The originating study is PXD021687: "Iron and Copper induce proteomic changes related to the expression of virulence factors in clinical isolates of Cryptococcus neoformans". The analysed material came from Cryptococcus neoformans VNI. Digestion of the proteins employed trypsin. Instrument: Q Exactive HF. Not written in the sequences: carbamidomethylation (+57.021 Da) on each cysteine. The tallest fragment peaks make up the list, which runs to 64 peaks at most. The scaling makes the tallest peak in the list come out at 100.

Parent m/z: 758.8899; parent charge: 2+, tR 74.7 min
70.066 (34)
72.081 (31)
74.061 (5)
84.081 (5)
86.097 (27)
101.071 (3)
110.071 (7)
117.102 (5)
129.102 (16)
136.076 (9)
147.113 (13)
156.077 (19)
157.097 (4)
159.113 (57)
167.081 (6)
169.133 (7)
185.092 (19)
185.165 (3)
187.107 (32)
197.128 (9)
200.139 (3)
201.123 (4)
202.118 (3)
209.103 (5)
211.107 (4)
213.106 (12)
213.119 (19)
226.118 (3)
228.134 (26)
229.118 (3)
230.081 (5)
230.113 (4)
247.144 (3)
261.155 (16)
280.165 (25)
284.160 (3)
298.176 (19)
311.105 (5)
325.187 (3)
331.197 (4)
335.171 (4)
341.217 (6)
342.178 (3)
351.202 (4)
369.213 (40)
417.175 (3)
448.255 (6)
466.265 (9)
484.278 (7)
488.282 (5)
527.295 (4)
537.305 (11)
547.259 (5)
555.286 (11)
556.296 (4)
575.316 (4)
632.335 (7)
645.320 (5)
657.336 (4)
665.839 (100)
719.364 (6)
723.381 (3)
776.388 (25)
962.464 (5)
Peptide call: SVPSLAWGSGSGGINK (confidence 99%)
Modifications: none
Chemical formula: C66H105N19O22
Calculated monoisotopic mass: 1515.7682 Da
Precursor error: -1.9 ppm
Explained intensity: 76%
Backbone bonds with an ion: 11 of 15
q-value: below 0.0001
Protein: Aldose reductase (CNAG_02722, J9VHS0)
Residues: 12-27
Organism: Cryptococcus neoformans
Order taken from the database: S1-V2, S4-L5, G12-I14
Peaks accounted for: 70.066: Imm-P | 72.081: Imm-V | 84.081: Imm-K-NH3 | 86.097: Imm-L/I | 129.102: y1-H2O | 147.113: y1 | 157.097: int PS-CO | 159.113: a2 | 167.081: int PS-H2O | 169.133: int VP-CO | 185.092: int PS | 187.107: b2 | 197.128: int VP | 200.139: int IN-CO | 201.123: int SL | 228.134: int IN | 261.155: y2 | 280.165: int PSL-H2O | 284.160: b3 | 298.176: int PSL | 342.178: int GGIN | 369.213: int PSLA | 466.265: b5-H2O | 484.278: b5 | 488.282: y5 | 537.305: b6-H2O | 575.316: y6 | 632.335: y7 | 665.839: y14++ | 719.364: y8 | 723.381: b7-H2O | 776.388: y9 | 962.464: y10